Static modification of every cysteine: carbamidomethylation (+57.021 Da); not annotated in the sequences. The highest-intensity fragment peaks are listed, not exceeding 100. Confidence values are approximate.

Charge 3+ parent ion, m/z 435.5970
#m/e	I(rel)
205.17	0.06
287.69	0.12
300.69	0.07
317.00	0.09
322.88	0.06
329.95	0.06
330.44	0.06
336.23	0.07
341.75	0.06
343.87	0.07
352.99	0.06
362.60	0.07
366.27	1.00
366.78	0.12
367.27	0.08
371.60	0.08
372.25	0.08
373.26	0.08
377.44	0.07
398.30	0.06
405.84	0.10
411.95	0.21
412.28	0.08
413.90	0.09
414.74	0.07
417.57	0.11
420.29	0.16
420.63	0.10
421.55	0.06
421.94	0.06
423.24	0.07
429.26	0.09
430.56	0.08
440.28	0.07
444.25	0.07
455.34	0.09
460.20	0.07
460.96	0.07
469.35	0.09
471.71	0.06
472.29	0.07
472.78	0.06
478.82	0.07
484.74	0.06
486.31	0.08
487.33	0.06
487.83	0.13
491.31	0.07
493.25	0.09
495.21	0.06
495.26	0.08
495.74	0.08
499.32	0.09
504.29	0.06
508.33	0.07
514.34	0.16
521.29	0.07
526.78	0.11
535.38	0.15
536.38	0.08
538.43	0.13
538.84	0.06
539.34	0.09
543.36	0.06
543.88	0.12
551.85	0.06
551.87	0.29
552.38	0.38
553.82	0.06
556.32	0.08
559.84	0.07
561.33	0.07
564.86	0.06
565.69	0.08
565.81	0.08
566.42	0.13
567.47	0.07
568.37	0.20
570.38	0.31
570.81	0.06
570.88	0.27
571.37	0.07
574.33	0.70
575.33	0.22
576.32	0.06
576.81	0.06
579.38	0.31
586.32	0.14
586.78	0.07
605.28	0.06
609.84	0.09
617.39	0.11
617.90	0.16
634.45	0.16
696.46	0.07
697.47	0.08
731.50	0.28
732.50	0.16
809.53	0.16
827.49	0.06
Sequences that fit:
1. AMKKDPVKKIF (confident, 99%)
Mods: none | Theoretical neutral mass: 1303.7686 Da | Mass error: +0.4 ppm | Matched intensity: 31% | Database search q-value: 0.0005 | From protein: Heterogeneous nuclear ribonucleoprotein A/B (HNRNPAB, Q99729) | Taxon: Homo sapiens | Precursor neutral mass: 1303.769 Da | Specificity: one end was not made by the enzyme | Residues the ladder does not order: A1-M2, K4-D5, K8-I10
Explained peaks: 287.69 = b5++; 366.27 = y6++; 487.83 = y8++; 535.38 = y4; 551.87 = y9++; 570.38 = b10++; 574.33 = b5; 575.33 = b5 isotope; 617.39 = y10++ or y5-NH3; 634.45 = y5; 731.50 = y6; 732.50 = y6 isotope

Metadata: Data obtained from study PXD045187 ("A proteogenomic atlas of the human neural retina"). Species sampled: Homo sapiens. Conditions of this sample: material: neural retina; clinical group: healthy (no visual impairment). Digested with chymotrypsin. The instrument used was timsTOF Pro 2. Fragment m/z values are accurate only to about 0.5.